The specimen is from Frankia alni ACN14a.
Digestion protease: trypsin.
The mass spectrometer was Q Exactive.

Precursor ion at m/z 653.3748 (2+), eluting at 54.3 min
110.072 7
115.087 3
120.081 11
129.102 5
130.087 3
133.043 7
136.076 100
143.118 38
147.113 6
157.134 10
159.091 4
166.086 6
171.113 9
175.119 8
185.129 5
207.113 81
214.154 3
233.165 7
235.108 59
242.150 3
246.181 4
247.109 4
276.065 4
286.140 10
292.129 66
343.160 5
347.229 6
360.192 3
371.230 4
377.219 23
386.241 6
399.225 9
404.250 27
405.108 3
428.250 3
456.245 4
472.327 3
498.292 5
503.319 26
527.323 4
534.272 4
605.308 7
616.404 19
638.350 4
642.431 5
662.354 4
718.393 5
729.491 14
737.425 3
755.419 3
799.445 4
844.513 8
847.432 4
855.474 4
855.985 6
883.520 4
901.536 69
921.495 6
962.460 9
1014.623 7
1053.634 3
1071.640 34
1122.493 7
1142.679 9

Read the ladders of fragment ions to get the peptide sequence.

In neutral form, the 2+ precursor at m/z 653.3748 has a mass of 1304.735 Da.

y series, read from the C-terminus, starting from water plus a proton (19.018):
y1 147.113: +128.095 = K
y2 246.181: +99.068 = V
y3 347.229: +101.048 = T
y4 404.250: +57.021 = G
y5 503.319: +99.069 = V
y6 616.404: +113.085 = L/I
y7 729.491: +113.087 = L/I
y8 844.513: +115.022 = D
y9 901.536: +57.023 = G
y10 1014.623: +113.087 = L/I
y11 1071.640: +57.017 = G
y12 1142.679: +71.039 = A
From the end of the y ladder to the whole peptide (MH+): 163.06 = Y

b series (read from the N-terminus; start 1.007, a proton):
b2 235.108: +234.101 = possibly A + Y, or F + S, or H + P
b3 292.129: +57.021 = G

YAGIGDIIVGTVK, calculated mass 1304.734 Da, is the peptide that was matched. Caveat: nothing in these steps tells L from I.

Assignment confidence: 99%
Labelled peaks: 147.113 -> y1, 246.181 -> y2, 347.229 -> y3, 404.250 -> y4, 503.319 -> y5, 616.404 -> y6, 729.491 -> y7, 844.513 -> y8, 901.536 -> y9, 1014.623 -> y10, 1071.640 -> y11, 1142.679 -> y12, 235.108 -> b2, 292.129 -> b3, 129.102 -> y1-H2O, 130.087 -> y1-NH3, 386.241 -> y4-H2O, 883.520 -> y9-H2O, 1053.634 -> y11-H2O, 527.323 -> y11-H2O++, 207.113 -> a2, 143.118 -> internal GI-CO, 171.113 -> internal GI, 242.150 -> internal AGI, 286.140 -> internal IGD, 343.160 -> internal GIGD, 371.230 -> internal IVGT, 399.225 -> internal IGDI, 136.076 -> Imm-Y